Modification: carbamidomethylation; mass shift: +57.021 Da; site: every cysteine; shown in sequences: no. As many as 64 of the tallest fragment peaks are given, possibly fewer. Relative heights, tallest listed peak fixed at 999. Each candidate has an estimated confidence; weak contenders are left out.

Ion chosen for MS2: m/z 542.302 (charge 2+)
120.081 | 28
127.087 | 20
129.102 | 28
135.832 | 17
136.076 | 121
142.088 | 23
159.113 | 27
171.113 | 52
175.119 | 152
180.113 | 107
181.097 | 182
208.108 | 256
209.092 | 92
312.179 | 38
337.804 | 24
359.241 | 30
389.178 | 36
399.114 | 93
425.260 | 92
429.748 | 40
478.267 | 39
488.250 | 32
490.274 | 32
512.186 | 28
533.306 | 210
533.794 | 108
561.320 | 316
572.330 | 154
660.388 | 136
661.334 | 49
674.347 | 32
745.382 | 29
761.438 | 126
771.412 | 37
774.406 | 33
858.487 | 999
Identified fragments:
175.119 y1
359.241 y3
490.274 y4
561.320 y5
660.388 y6
761.438 y7
858.487 y8
429.748 y8(2+)
208.108 b2-H2O
209.092 b2-NH3
533.306 p-H2O(2+)
533.794 p-NH3(2+)
171.113 VA internal
Best candidate: QPPTVAMLAR
Probability: 0.99
Runners-up: none
Molecular formula: C47H82N14O13S
Calculated monoisotopic mass: 1082.5906 Da
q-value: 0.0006
Protein match: Rho guanine nucleotide exchange factor 1-like isoform X1 (LOC113497288, A0A7E5VW62)
Position in protein: 20-29
Observed mass: 1082.589 Da

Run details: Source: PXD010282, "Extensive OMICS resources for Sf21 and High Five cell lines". Organisms in this study: Spodoptera frugiperda and Trichoplusia ni. Conditions of this sample: strain: High Five; material: cells; extract: tryptic peptides, high pH reversed-phase prefractionated; method: MaxQuant Andromeda peak list, HCD FTMS. Enzymatic digestion was performed using trypsin. Fragment m/z values are singly charged equivalents where a charge could be assigned, and as recorded otherwise.